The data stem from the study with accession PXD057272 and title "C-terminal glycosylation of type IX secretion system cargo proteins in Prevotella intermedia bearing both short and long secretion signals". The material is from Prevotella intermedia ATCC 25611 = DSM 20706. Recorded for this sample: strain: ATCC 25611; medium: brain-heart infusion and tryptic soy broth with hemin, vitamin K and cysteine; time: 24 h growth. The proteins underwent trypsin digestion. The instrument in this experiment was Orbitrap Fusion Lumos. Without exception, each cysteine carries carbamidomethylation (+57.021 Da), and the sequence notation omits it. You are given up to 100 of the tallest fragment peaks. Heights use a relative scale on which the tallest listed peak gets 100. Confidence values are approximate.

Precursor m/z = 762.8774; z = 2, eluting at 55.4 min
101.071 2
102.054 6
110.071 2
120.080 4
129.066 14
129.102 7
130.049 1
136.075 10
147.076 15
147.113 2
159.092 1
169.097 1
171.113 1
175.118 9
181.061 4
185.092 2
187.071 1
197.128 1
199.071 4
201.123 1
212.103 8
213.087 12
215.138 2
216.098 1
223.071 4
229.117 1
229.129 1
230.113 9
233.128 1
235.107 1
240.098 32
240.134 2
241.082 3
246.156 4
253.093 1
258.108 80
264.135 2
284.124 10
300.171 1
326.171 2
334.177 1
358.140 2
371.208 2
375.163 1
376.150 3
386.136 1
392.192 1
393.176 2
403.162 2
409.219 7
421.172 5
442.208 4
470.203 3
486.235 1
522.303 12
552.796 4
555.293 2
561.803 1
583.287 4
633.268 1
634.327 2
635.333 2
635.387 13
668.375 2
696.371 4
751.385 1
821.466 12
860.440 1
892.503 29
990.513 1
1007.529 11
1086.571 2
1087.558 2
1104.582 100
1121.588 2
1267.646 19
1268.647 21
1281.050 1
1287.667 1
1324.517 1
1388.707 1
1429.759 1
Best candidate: (+42.01)-SQYPDAWLLYAR (confidence 85%)
Modifications: acetylation on the N-terminus
Theoretical neutral mass: 1523.7409 Da
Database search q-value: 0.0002
Order not shown by the fragments: none
Peak annotations:
y1 175.118
y2 246.156
y3 409.219
y4 522.303
y5 635.387
y6 821.466
y7 892.503
y8 1007.529
y9 1104.582
y9 2+ 552.796
y10 1267.646
y10 2+ 634.327
b1 130.049
b2 258.108
b3 421.172
y2-NH3 229.129
y3-NH3 392.192
y9-H2O 1086.571
y9-NH3 1087.558
b2-H2O 240.098
b2-NH3 241.082
b3-H2O 403.162
a1 102.054
a2 230.113
a3 393.176
internal PD-CO 185.092
internal DA 187.071
internal PD 213.087
internal YA 235.107
internal PDA 284.124
internal WL 300.171
internal AWL 371.208
internal YPD 376.150
internal PDAW 470.203
internal DAWL 486.235
internal PDAWL 583.287
internal PDAWLL 696.371
imm. Q 101.071
imm. Y 136.075
imm. W 159.092
y10 iso1 1268.647